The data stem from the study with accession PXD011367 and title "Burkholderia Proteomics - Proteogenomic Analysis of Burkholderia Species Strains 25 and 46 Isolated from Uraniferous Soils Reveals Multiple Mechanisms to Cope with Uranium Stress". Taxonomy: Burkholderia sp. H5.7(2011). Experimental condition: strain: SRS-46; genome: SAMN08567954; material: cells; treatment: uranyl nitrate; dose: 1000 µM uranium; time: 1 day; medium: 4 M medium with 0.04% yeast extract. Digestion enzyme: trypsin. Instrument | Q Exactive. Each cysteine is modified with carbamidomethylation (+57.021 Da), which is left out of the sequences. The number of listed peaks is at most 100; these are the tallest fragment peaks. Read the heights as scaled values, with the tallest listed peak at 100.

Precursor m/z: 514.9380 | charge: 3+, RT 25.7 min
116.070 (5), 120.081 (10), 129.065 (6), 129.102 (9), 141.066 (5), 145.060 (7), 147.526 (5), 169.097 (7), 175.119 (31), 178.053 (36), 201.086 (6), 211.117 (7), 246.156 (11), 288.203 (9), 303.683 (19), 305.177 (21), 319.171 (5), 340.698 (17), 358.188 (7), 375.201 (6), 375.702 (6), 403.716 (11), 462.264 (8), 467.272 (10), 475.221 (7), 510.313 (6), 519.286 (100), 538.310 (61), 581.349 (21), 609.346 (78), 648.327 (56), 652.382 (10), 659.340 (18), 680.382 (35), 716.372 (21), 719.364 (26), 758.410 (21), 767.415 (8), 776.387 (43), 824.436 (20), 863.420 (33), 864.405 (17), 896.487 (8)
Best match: ARPAAAAASGAEGSSIR
Conf.: 99%
Other possibilities: n/a
Modifications: none; Calculated mass: 1541.7910 Da; Bond coverage: 11 of 16; Neutral mass: 1541.792 Da
What each peak is: 175.12 = y1+, 288.20 = y2+, 462.26 = y4+, 519.29 = y5+, 648.33 = y6+, 719.36 = y7+, 776.39 = y8+, 863.42 = y9+, 467.27 = b5+, 538.31 = b6+, 609.35 = b7+, 305.18 = b7++, 680.38 = b8+, 340.70 = b8++, 767.42 = b9+, 824.44 = b10+, 211.12 = b2-NH3+, 375.20 = b9-H2O++, 375.70 = b9-NH3++, 403.72 = b10-H2O++, 510.31 = a6+, 581.35 = a7+, 129.07 = int(GA), 145.06 = int(SG), 169.10 = int(PA), 201.09 = int(AE)